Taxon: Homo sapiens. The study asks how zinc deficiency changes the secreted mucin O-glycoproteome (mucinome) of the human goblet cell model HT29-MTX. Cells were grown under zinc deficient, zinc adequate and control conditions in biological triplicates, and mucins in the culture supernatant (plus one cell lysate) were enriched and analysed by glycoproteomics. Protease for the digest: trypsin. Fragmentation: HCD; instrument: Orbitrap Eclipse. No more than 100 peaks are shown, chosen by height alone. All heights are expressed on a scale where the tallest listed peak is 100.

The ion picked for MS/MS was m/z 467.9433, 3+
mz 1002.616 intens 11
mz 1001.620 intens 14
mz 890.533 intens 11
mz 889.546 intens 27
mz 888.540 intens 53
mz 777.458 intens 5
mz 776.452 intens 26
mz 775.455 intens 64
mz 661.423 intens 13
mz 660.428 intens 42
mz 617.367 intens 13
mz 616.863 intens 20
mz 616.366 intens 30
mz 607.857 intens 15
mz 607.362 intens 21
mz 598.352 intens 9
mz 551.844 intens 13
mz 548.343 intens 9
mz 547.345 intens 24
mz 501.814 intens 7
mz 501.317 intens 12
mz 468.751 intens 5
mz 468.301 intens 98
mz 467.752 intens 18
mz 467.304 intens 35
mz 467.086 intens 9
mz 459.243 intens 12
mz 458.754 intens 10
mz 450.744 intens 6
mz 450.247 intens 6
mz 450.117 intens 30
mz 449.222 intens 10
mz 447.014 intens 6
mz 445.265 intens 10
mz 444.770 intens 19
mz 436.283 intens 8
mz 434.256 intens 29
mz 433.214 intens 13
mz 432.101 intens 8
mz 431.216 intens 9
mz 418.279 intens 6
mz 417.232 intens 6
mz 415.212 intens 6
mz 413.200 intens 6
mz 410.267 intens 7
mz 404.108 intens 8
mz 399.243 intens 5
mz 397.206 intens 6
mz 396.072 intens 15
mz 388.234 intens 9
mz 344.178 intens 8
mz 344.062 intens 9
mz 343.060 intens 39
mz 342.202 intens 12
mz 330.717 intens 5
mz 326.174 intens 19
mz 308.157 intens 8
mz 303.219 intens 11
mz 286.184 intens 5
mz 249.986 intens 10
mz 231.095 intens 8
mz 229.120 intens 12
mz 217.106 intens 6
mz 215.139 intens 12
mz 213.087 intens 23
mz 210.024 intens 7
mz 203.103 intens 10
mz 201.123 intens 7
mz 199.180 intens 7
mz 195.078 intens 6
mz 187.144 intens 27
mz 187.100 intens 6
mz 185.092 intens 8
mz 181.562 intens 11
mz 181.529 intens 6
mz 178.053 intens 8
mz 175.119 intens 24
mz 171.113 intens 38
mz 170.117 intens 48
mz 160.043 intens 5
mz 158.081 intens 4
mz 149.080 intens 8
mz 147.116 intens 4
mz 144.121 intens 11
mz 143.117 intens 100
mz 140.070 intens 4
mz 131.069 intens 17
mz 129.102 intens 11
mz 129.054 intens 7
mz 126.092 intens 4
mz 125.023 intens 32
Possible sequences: {"AVETLLDLIMKR": "99%"}
Modified residues: none
Precursor error: +1.4 ppm
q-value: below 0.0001
Source protein: Ras-related protein Rab-27B (RAB27B, O00194)
Residues: 173-184
Neutral mass: 1400.808 Da
Identified fragments:
y(1)	175.12
y(2)	303.22
y(3)	434.26
y(4)	547.35
y(5)	660.43
y(5)^2	330.72
y(6)	775.46
y(6)^2	388.23
y(7)	888.54
y(7)^2	444.77
y(8)	1001.62
y(8)^2	501.32
y(9)^2	551.84
y(10)^2	616.37
b(2)	171.11
y(2)-NH3	286.18
y(3)-NH3	417.23
y(10)-H2O^2	607.36
a(2)	143.12
int. TL-CO	187.14
int. VE-CO	201.12
int. TL	215.14
int. VE	229.12
int. LLD	342.20
a(2) 13C	144.12
y(8)^2 13C	501.81
y(10)-H2O^2 13C	607.86
y(10)^2 13C	616.86
y(10)^2 13C2	617.37
y(6) 13C	776.45
y(6) 13C2	777.46
y(7) 13C	889.55
y(8) 13C	1002.62